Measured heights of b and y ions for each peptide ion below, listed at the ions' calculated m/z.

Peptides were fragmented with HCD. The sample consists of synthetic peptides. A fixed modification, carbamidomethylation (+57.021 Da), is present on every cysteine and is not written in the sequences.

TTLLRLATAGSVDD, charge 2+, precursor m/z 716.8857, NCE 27
134.045 7 y_1
203.103 18 b_2
249.072 79 y_2
316.187 7 b_3
348.140 22 y_3
435.172 6 y_4
435.774 2 b_8 2+
471.293 5 b_9 2+
492.194 18 y_5
499.803 9 b_10 2+
502.754 60 y_10 2+
543.319 20 b_11 2+
563.231 15 y_6
585.372 16 b_5
592.854 2 b_12 2+
650.367 7 b_13 2+
664.278 20 y_7
698.456 12 b_6
735.316 3 y_8
769.493 62 b_7
848.400 2 y_9
870.541 36 b_8
941.578 50 b_9
998.599 24 b_10
1004.501 100 y_10
1085.631 50 b_11
1117.585 9 y_11
1184.700 37 b_12
1230.669 8 y_12
1299.727 1 b_13

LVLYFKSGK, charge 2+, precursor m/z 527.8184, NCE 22
147.113 1 y_1
204.134 1 y_2
213.160 72 b_2
291.166 5 y_3
326.244 18 b_3
365.200 1 y_6 2+
419.261 4 y_4
421.742 67 y_7 2+
471.276 15 y_8 2+
489.307 3 b_4
566.330 20 y_5
636.376 1 b_5
729.393 41 y_6
764.471 1 b_6
842.477 100 y_7
851.503 1 b_7
908.524 1 b_8
941.545 4 y_8

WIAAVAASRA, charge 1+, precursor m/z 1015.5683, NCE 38
246.156 9 y_2
300.171 63 b_2
371.208 100 b_3
404.225 15 y_4
442.245 56 b_4
475.262 10 y_5
541.313 13 b_5
574.331 5 y_6
612.350 11 b_6
645.368 7 y_7
716.405 8 y_8
926.521 14 b_9

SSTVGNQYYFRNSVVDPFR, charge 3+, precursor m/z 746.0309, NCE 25
175.071 3 b_2
175.119 1 y_1
276.119 5 b_3
317.171 1 y_5 2+
375.187 2 b_4
419.240 28 y_3
432.209 1 b_5
534.267 2 y_4
545.294 4 y_9 2+
546.252 1 b_6
618.828 7 y_10 2+
633.336 7 y_5
652.307 1 b_11 2+
674.310 1 b_7
700.359 10 y_11 2+
709.328 1 b_12 2+
732.404 2 y_6
752.844 1 b_13 2+
781.891 16 y_12 2+
802.379 1 b_14 2+
819.436 1 y_7
845.920 10 y_13 2+
902.942 17 y_14 2+
909.426 1 b_16 2+
931.453 100 y_15 2+
933.479 1 y_8
980.987 24 y_16 2+
1031.511 13 y_17 2+
1075.027 1 y_18 2+
1147.505 1 b_10

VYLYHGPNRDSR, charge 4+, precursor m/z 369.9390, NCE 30
175.119 13 y_1
262.151 100 y_2
313.490 52 y_8 3+
367.844 15 y_9 3+
372.691 7 y_6 2+
377.178 4 y_3
401.202 79 y_7 2+
405.539 12 y_10 3+
405.868 6 b_10 3+
459.893 8 y_11 3+
469.731 79 y_8 2+
551.263 95 y_9 2+
607.805 33 y_10 2+
608.299 20 b_10 2+
801.396 6 y_7

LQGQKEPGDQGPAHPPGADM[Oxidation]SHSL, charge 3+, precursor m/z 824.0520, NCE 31
110.071 66 immonium H
219.134 7 y_2
242.150 51 b_2
299.171 13 b_3
356.193 16 y_3
427.230 16 b_4
443.225 25 y_4
514.229 48 y_10 2+
555.325 9 b_5
582.759 7 y_11 2+
590.260 15 y_5
618.304 6 b_12 2+
653.823 5 b_13 2+
684.367 48 b_6
695.314 5 y_14 2+
722.352 50 b_14 2+
759.344 23 y_15 2+
833.346 7 y_8
883.434 6 b_18 2+
893.894 48 y_18 2+
930.399 20 y_9
940.948 12 b_19 2+
953.469 25 b_9
958.416 8 y_19 2+
1022.463 9 y_20 2+
1027.451 100 y_10
1057.982 11 b_21 2+
1115.003 14 y_22 2+
1164.510 7 y_11
1306.639 22 b_13
1443.698 17 b_14

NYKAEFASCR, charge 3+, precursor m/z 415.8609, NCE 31
136.074 14 immonium Y
175.119 13 y_1
211.594 5 y_3 2+
247.113 3 y_4 2+
278.114 3 b_2
320.647 1 y_5 2+
335.150 17 y_2
406.208 2 b_3
422.182 100 y_3
477.246 5 b_4
484.735 6 y_8 2+
493.219 62 y_4
566.266 2 y_9 2+
606.288 11 b_5
640.287 19 y_5
753.357 5 b_6
769.330 10 y_6
840.367 18 y_7

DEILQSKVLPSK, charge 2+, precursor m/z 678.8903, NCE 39
147.113 11 y_1
234.145 21 y_2
245.077 100 b_2
331.198 59 y_3
358.161 31 b_3
443.771 1 y_8 2+
444.282 20 y_4
471.245 6 b_4
500.314 2 y_9 2+
543.350 5 y_5
556.856 1 y_10 2+
599.304 2 b_5
671.445 3 y_6
686.336 2 b_6
758.477 11 y_7
814.430 1 b_7
886.536 6 y_8
913.499 5 b_8
999.620 5 y_9
1026.583 2 b_9
1112.704 1 y_10

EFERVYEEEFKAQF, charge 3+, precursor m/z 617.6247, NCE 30
166.086 100 y_1
277.118 38 b_2
294.145 11 y_2
365.182 7 y_3
493.277 44 y_4
640.345 65 y_5
661.330 22 b_5
723.357 16 y_11 2+
769.388 38 y_6
779.365 47 b_12 2+
787.878 33 y_12 2+
824.394 17 b_6
843.394 13 b_13 2+
861.412 9 y_13 2+
898.430 33 y_7
953.436 24 b_7
1027.473 12 y_8
1082.479 24 b_8
1211.521 14 b_9
1358.590 13 b_10